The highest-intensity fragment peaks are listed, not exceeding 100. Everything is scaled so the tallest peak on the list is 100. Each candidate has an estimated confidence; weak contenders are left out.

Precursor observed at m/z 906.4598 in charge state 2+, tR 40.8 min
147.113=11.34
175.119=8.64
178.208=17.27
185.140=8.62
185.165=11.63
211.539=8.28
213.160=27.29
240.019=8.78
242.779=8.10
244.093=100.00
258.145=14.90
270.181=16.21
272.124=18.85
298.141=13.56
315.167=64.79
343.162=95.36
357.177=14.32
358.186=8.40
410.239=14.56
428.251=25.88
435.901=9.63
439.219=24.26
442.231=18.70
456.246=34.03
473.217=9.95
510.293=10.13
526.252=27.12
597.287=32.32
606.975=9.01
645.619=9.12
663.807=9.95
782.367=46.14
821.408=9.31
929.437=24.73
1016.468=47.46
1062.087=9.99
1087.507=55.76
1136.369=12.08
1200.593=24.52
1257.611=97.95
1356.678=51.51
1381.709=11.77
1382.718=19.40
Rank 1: AGDVIVGLASFGQASYEK
Probability correct: 99%
PTMs: none; Molecular formula: C81H126N20O27; Monoisotopic mass: 1810.9101 Da; Error: -2.8 ppm; Cleavages seen: 13 of 17; Residues whose order the peaks leave open: A1-D3, G12-Q13, Y16-E17
Marked peaks:
147.11 y1
439.22 y3
526.25 y4
597.29 y5
782.37 y7
929.44 y8
1016.47 y9
1087.51 y10
1200.59 y11
1257.61 y12
1356.68 y13
244.09 b3
343.16 b4
456.25 b5
258.15 y2-H2O
315.17 a4
428.25 a5
185.17 internal VI-CO
213.16 internal VI
270.18 internal IVG
272.12 internal GDV

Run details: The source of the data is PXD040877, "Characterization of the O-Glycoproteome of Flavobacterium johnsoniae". Derived from Flavobacterium johnsoniae UW101. Experimental condition: strain: UW101; extract: SDS-PAGE gel bands, trypsin digest. Peptides were generated by digestion with trypsin. Source instrument: Orbitrap Fusion Lumos.